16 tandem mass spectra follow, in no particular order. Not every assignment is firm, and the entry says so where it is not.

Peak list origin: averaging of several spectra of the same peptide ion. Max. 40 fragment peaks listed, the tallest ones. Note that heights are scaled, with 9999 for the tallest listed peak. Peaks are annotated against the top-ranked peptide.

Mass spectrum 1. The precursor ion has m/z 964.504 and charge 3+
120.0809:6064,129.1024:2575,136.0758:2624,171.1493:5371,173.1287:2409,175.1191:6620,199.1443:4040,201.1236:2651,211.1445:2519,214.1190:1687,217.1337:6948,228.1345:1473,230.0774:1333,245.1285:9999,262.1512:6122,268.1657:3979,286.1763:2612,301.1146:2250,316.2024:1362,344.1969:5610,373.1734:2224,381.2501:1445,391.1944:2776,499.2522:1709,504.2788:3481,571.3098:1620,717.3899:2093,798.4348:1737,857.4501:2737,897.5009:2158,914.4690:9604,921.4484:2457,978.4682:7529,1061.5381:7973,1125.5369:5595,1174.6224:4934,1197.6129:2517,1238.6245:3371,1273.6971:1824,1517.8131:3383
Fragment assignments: 120.0809 imm. F, 171.1493 a2, 173.1287 int(SI-28), 175.1191 y1, 199.1443 b2, 201.1236 int(SI), 211.1445 int(LP), 214.1190 int(NV), 217.1337 int(PF-28), 228.1345 int(IN), 230.0774 int(ND), 245.1285 int(PF), 262.1512 y2, 268.1657 b3-18, 286.1763 b3, 301.1146 int(AND), 344.1969 int(PFV), 373.1734 int(SIGD), 381.2501 b4-18, 391.1944 y3, 504.2788 y4, 571.3098 b6, 717.3899 y6, 798.4348 b8, 857.4501 y8-64, 897.5009 b9, 914.4690 y9-64, 921.4484 y8, 978.4682 y9, 1061.5381 y10-64, 1125.5369 y10, 1174.6224 y11-64, 1197.6129 b12, 1238.6245 y11, 1273.6971 y12-64, 1517.8131 y14-64
First choice: VVSIGDINVANDLPFVLFGGM[+15.9949]NVLESR
Estimated probability: 0.99
Close rivals: n/a
Formula: C129H207N33O40S
Order not fixed by the main ion series: I4-D6, I7-N8, A10-D12, L13-V16, G20-M21, N22-V23

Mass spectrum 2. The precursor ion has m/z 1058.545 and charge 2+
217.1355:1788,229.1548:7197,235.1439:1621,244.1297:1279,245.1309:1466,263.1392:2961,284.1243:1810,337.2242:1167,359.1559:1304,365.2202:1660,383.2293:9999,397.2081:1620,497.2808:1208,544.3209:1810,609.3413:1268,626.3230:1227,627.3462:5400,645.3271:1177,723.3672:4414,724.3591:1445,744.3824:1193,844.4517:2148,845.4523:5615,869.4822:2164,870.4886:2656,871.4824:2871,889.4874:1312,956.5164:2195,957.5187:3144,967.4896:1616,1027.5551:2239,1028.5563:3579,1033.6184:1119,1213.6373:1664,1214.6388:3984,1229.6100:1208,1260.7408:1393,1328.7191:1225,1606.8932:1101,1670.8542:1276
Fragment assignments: 235.1439 a2, 245.1309 b2-18, 263.1392 b2, 544.3209 y4, 869.4822 y7, 956.5164 y8, 1027.5551 y9, 1213.6373 y10
First choice: YVIANN[+0.9840]NLWASPLDQQLR
Estimated probability: 0.35
Close rivals: YVIAN[+0.9840]NNLWASPLDQQLR (0.30); YVIANNN[+0.9840]LWASPLDQQLR (0.25)

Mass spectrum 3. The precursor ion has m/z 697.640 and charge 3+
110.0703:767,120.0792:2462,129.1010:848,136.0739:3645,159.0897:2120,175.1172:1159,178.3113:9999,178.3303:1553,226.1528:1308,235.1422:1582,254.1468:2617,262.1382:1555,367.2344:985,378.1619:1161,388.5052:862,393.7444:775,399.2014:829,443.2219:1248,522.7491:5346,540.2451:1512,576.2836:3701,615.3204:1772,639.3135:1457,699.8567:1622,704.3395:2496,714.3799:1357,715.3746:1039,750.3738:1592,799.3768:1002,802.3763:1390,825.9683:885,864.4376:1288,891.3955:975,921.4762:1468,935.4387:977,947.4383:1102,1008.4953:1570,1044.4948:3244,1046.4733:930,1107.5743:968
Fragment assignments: 120.0792 imm. F, 129.1010 y1-18, 136.0739 imm. Y, 235.1422 a2, 262.1382 y2, 378.1619 b3, 540.2451 y4, 639.3135 y5, 802.3763 y6
First choice: YVDFSYVDGNEYVFMDK
Estimated probability: 0.90
Close rivals: n/a
Formula: C97H131N19O31S
Order not fixed by the main ion series: Y1-D3, F4-E11, F14-M15, D16-K17

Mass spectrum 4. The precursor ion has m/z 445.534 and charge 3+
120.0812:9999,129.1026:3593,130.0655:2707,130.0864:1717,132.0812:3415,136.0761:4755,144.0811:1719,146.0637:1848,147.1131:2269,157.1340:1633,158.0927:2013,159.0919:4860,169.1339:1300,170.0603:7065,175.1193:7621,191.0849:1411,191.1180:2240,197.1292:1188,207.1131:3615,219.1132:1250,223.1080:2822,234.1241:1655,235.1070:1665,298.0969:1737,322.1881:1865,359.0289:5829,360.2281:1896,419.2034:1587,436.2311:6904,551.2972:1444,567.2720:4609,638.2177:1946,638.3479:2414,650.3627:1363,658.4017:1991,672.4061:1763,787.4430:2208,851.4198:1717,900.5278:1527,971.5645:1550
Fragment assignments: 120.0812 imm. F, 158.0927 y1-17, 159.0919 imm. W, 175.1193 y1, 322.1881 y2, 419.2034 y3-17, 436.2311 y3, 567.2720 y4, 638.2177 b5-17, 851.4198 y7
First choice: WC[+57.0215]HGNLMNFR
Estimated probability: 0.99
Close rivals: n/a
Formula: C58H83N19O14S2
Order not fixed by the main ion series: W1-H3, G4-L6

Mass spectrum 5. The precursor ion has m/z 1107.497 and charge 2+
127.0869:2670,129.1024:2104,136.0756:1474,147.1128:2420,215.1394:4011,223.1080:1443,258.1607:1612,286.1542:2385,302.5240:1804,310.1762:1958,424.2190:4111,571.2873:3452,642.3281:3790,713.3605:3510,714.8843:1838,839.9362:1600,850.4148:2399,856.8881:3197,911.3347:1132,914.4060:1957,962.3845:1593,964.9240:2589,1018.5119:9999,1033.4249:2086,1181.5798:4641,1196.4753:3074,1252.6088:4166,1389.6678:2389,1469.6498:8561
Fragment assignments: 129.1024 y1-18, 136.0756 imm. Y, 147.1128 y1, 258.1607 a2, 286.1542 b2, 310.1762 y2, 424.2190 y4, 571.2873 y5, 642.3281 y6, 713.3605 y7, 850.4148 y8, 856.8881 y15^2+, 914.4060 y16^2+, 962.3845 b7, 964.9240 y17^2+, 1018.5119 y10, 1033.4249 b8, 1181.5798 y11, 1196.4753 b9, 1252.6088 y12, 1389.6678 y13
First choice: VWTN[+0.9840]C[+57.0215]YHAYPAHAAFGGYK
Estimated probability: 0.99
Close rivals: n/a
Formula: C104H136N26O27S
Order not fixed by the main ion series: V1-W2, C5-Y6, P10-A11

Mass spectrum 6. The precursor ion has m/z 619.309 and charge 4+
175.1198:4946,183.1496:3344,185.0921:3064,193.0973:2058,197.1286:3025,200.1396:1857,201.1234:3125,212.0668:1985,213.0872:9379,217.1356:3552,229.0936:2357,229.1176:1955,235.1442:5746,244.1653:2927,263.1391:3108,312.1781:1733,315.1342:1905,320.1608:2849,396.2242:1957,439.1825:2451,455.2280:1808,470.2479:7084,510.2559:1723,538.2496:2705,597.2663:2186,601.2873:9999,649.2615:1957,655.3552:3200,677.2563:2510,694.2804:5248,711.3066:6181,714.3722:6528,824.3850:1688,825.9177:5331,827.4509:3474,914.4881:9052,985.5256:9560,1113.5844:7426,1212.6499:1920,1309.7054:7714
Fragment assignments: 175.1198 y1, 185.0921 int(PD-28), 197.1286 int(PV), 201.1234 int(SL), 213.0872 int(PD), 229.0936 int(NN), 235.1442 a2, 263.1391 b2, 312.1781 y2, 320.1608 b3, 396.2242 int(PVQA), 439.1825 int(PDEP), 470.2479 y4, 538.2496 int(PDEPV), 597.2663 b5, 601.2873 y5, 655.3552 y12^2+, 694.2804 b6-17, 711.3066 b6, 714.3722 y6, 825.9177 y15^2+, 827.4509 y7, 914.4881 y8, 985.5256 y9, 1113.5844 y10, 1212.6499 y11, 1309.7054 y12
First choice: VYGYNNIPDEPVQASLIMGTHR
Estimated probability: 0.99
Close rivals: n/a
Formula: C109H168N30O34S
Order not fixed by the main ion series: V1-Y2, Y4-N5, P8-E10, G19-T20

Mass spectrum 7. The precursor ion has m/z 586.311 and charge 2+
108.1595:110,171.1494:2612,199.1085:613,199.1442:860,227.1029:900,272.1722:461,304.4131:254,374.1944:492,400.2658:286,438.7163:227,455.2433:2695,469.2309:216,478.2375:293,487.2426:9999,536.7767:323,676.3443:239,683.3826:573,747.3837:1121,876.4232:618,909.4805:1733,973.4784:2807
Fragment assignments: 171.1494 a2, 199.1085 int(PE-28), 199.1442 b2, 227.1029 int(PE), 272.1722 y2, 374.1944 y6^2+, 400.2658 y3, 438.7163 y7^2+, 455.2433 y8-64^2+, 478.2375 y8-18^2+, 487.2426 y8^2+, 536.7767 y9^2+, 676.3443 y5, 683.3826 y6-64, 747.3837 y6, 876.4232 y7, 909.4805 y8-64, 973.4784 y8
First choice: VVPEAM[+15.9949]EKPR
Estimated probability: 0.99
Close rivals: n/a
Formula: C50H86N14O16S
Order not fixed by the main ion series: M6-E7, P9-R10

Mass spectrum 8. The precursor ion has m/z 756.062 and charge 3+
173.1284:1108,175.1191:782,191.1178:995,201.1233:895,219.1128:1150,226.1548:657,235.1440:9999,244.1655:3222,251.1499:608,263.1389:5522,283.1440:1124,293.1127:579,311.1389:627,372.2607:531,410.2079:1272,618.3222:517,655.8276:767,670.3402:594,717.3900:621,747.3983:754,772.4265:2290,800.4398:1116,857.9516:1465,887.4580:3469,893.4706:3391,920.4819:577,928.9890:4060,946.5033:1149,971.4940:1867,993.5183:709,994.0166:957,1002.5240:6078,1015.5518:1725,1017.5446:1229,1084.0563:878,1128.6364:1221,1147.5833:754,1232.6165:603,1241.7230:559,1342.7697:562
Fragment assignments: 191.1178 int(FA-28), 219.1128 int(FA), 226.1548 y2-18, 235.1440 a2, 244.1655 y2, 263.1389 b2, 283.1440 int(YF-28), 311.1389 int(YF), 372.2607 y3, 410.2079 b3, 772.4265 y7, 800.4398 y14^2+, 857.9516 y15^2+, 887.4580 y8, 893.4706 y16^2+, 920.4819 y17-17^2+, 928.9890 y17^2+, 993.5183 y18-18^2+, 994.0166 y18-17^2+, 1002.5240 y18^2+, 1015.5518 y9, 1084.0563 y19^2+, 1128.6364 y10, 1241.7230 y11, 1342.7697 y12
First choice: VYFAADEQTLLKN[+0.9840]GNQTKPK
Estimated probability: 0.98
Close rivals: n/a
Formula: C101H160N26O33
Order not fixed by the main ion series: E7-Q8, G14-T17, P19-K20

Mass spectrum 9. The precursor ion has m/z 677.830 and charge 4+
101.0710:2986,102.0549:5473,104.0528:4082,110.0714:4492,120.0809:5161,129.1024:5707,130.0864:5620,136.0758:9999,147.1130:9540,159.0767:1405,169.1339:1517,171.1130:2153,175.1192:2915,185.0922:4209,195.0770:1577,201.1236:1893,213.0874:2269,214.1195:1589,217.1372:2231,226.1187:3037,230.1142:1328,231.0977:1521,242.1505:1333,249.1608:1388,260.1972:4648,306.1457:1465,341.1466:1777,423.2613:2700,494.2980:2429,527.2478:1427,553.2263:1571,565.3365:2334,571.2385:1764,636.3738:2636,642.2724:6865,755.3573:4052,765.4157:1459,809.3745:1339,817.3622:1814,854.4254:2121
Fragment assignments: 101.0710 imm. Q, 102.0549 imm. E, 104.0528 imm. M, 129.1024 y1-18, 130.0864 y1-17, 136.0758 imm. Y, 147.1130 y1, 159.0767 int(SA), 171.1130 int(IG), 185.0922 a2, 195.0770 b2-18, 213.0874 b2, 214.1195 int(AAA), 226.1187 int(PQ), 230.1142 int(QT), 231.0977 int(TE), 260.1972 y2, 306.1457 int(AAY), 341.1466 b3, 423.2613 y3, 494.2980 y4, 527.2478 int(PQTEA), 553.2263 b5-18, 565.3365 y5, 571.2385 b5, 636.3738 y6, 642.2724 b6, 755.3573 b7, 765.4157 y7, 854.4254 b8
First choice: DPQTEAIVM[+15.9949]IGEIGGSAEEEAAAYIK
Estimated probability: 0.99
Close rivals: n/a
Formula: C116H186N28O44S
Order not fixed by the main ion series: D1-P2, T4-E5, M9-E19

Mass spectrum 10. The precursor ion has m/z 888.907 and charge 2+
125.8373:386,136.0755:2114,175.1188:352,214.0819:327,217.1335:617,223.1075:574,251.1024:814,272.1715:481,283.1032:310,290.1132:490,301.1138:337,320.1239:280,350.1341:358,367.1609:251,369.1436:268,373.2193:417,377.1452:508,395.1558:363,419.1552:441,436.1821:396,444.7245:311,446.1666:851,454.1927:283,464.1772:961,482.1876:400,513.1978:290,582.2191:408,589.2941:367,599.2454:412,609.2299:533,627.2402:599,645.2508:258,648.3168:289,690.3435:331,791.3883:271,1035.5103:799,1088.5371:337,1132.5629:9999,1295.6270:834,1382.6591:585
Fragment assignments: 136.0755 imm. Y, 175.1188 y1, 223.1075 a2, 251.1024 b2, 272.1715 y2, 290.1132 b3-18, 367.1609 a4, 373.2193 y3, 377.1452 b4-18, 395.1558 b4, 444.7245 y8^2+, 454.1927 a5, 464.1772 b5-18, 482.1876 b5, 589.2941 y5, 627.2402 b6-18, 645.2508 b6, 648.3168 y11^2+, 690.3435 y6, 791.3883 y7, 1035.5103 y9, 1132.5629 y10, 1295.6270 y11, 1382.6591 y12
First choice: YSGSSYPFPTTSETPR
Estimated probability: 0.99
Close rivals: n/a
Formula: C79H113N19O28
Order not fixed by the main ion series: Y1-S2, G3-S4, S12-E13

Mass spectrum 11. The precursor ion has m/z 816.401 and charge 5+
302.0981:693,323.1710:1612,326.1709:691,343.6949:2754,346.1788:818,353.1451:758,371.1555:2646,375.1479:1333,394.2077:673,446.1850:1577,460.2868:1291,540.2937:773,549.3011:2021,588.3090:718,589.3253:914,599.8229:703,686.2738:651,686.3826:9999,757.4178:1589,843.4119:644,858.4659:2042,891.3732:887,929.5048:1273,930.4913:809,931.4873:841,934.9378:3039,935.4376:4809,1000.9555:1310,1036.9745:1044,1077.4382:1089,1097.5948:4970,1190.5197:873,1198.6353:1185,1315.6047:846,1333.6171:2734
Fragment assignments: 302.0981 int(DEG), 343.6949 y6^2+, 346.1788 int(MIT), 371.1555 int(PASD), 460.2868 y4, 540.2937 y11-18^2+, 549.3011 y11^2+, 589.3253 y5, 599.8229 y12^2+, 686.3826 y6, 757.4178 y7, 843.4119 b7, 858.4659 y8, 929.5048 y9, 1097.5948 y11, 1198.6353 y12, 1315.6047 b12-18, 1333.6171 b12
First choice: YVIGHLC[+57.0215]SSSTQPASDIYEDEGILMITPAATAPELTAR
Estimated probability: 0.90
Close rivals: n/a
Formula: C177H281N45O61S2
Order not fixed by the main ion series: Y1-C7, S8-Q12, P13-I26, P28-A29, L35-R38

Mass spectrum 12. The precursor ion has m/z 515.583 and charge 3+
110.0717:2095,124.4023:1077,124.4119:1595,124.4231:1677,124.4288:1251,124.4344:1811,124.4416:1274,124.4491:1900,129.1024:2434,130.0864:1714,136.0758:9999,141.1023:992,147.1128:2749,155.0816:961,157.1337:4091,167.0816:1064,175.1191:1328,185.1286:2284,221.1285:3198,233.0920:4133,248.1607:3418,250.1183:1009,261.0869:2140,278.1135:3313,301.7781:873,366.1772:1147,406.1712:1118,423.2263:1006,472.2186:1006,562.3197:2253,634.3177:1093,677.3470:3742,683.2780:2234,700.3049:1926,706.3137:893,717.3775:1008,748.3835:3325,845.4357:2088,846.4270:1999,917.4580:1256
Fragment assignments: 129.1024 y1-18, 130.0864 y1-17, 136.0758 imm. Y, 147.1128 y1, 155.0816 int(GP), 248.1607 y2, 250.1183 a2, 261.0869 b2-17, 278.1135 b2, 366.1772 int(PPNG), 423.2263 y8^2+, 472.2186 b4, 562.3197 y5, 634.3177 y13^2+, 677.3470 y6, 683.2780 b7-17, 700.3049 b7, 748.3835 y7, 845.4357 y8, 846.4270 y8 isotope
First choice: YNPPNGGPADTNVTK
Estimated probability: 0.99
Close rivals: n/a
Formula: C66H101N19O24
Order not fixed by the main ion series: Y1-N2, N5-G7, T11-V13

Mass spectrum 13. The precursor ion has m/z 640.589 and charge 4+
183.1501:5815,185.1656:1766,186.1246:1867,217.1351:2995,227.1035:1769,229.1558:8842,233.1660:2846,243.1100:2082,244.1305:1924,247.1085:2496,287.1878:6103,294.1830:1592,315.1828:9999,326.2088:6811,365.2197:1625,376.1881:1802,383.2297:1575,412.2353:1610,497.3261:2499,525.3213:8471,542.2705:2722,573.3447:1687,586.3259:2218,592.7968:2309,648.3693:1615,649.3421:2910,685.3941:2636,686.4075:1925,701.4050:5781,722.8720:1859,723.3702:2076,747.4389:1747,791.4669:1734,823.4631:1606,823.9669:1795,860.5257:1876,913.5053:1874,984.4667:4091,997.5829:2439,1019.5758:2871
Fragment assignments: 244.1305 y2-18, 247.1085 b2-18, 542.2705 y9^2+, 592.7968 y10^2+, 649.3421 y11^2+, 722.8720 y12^2+, 723.3702 y5-18, 984.4667 y8
First choice: YTLPLTAINQFLTVGGEWRHDK
Estimated probability: 0.60
Close rivals: n/a

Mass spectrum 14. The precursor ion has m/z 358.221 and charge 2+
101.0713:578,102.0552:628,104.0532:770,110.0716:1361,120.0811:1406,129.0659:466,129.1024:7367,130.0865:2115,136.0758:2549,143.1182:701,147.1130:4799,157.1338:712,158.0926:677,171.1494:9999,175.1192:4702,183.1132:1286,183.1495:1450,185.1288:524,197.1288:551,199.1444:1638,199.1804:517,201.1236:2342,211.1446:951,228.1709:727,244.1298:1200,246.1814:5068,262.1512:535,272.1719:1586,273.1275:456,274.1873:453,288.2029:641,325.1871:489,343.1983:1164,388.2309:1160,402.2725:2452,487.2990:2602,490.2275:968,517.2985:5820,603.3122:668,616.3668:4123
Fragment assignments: 129.1024 y1-18, 130.0865 y1-17, 147.1130 y1, 171.1494 a2, 199.1444 b2, 228.1709 y2-18, 246.1814 y2, 402.2725 y4, 517.2985 y5, 616.3668 y6
First choice: VVDGVVK
Estimated probability: 0.99
Close rivals: n/a
Formula: C32H58N8O10
Order not fixed by the main ion series: G4-V5

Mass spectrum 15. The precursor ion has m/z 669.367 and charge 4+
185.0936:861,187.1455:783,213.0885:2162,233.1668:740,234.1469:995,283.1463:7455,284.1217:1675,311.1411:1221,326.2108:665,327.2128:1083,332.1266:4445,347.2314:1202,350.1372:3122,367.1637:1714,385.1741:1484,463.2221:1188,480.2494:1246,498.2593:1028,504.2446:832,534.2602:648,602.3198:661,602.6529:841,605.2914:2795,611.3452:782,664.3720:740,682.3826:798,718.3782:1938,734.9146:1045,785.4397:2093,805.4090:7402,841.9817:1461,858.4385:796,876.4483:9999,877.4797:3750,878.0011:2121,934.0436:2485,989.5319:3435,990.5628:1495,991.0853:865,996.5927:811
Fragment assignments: 234.1469 y2, 283.1463 a2, 284.1217 int(PDA), 311.1411 b2, 347.2314 y3, 385.1741 int(PDAT), 498.2593 int(PDATI), 611.3452 int(PDATIL), 734.9146 y13^2+, 785.4397 y14^2+, 841.9817 y15^2+, 934.0436 y17^2+, 996.5927 y9
First choice: YFPDATILALTTNEKTAHQLVLSK
Estimated probability: 0.90
Close rivals: n/a
Formula: C122H196N30O37
Order not fixed by the main ion series: Y1-F2, P3-I7, L8-A9, T12-K15, T16-V21, S23-K24

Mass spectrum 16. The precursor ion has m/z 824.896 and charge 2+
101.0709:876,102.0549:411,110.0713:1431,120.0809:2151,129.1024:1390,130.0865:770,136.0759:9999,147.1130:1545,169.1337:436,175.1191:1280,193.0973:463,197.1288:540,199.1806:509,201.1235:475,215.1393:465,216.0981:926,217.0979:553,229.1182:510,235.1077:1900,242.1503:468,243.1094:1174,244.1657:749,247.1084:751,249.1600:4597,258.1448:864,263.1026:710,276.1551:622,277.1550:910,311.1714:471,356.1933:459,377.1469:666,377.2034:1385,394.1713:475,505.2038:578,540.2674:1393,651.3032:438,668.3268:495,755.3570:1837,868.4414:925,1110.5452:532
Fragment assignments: 101.0709 imm. Q, 102.0549 imm. E, 120.0809 imm. F, 129.1024 y1-18, 130.0865 y1-17, 136.0759 imm. Y, 147.1130 y1, 201.1235 int(LS), 216.0981 int(SQ), 229.1182 int(LN[+0.9840]), 235.1077 int(N[+0.9840]F-28), 242.1503 int(QL), 243.1094 int(NQ), 249.1600 a2, 258.1448 y2-18, 263.1026 int(N[+0.9840]F), 276.1551 y2, 277.1550 b2, 356.1933 int(NQL), 377.1469 int(N[+0.9840]FN), 377.2034 y3, 505.2038 int(N[+0.9840]FNQ), 540.2674 y4, 651.3032 y5-17, 668.3268 y5, 755.3570 y6, 868.4414 y7, 1110.5452 y9
First choice: YLN[+0.9840]FNQLSQYTEK
Estimated probability: 0.95
Close rivals: n/a
Formula: C75H109N17O25
Order not fixed by the main ion series: Y1-L2, N3-F4, N5-Q6

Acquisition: Source organism: Escherichia coli. The method of fragmentation was HCD.